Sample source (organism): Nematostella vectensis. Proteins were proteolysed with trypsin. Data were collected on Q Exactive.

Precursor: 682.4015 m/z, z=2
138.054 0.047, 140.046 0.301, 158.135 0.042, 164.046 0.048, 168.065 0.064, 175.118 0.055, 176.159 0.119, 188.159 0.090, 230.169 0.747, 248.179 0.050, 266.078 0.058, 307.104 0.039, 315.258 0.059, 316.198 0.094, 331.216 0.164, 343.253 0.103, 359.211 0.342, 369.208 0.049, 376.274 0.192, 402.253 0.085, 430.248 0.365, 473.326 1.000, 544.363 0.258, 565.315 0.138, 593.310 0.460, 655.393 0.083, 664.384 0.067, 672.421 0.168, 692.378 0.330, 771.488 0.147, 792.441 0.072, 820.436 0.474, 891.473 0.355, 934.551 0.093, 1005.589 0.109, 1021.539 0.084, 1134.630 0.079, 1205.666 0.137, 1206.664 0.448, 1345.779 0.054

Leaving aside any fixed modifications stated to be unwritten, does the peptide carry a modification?
Yes, report a TMT 6/10/11-plex tag on the N-terminus and a TMT 6/10/11-plex tag on K8.

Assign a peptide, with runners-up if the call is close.
(+229.16)-EAYVQAPK(+229.16) (near certain)

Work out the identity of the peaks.
376.274: y1 | 473.326: y2 | 544.363: y3 | 672.421: y4 | 771.488: y5 | 934.551: y6 | 1005.589: y7 | 359.211: b1 | 430.248: b2 | 593.310: b3 | 692.378: b4 | 820.436: b5 | 891.473: b6 | 655.393: y4-NH3 | 331.216: a1 | 402.253: a2 | 565.315: a3 | 664.384: a4 | 792.441: a5 | 230.169: cleaved tag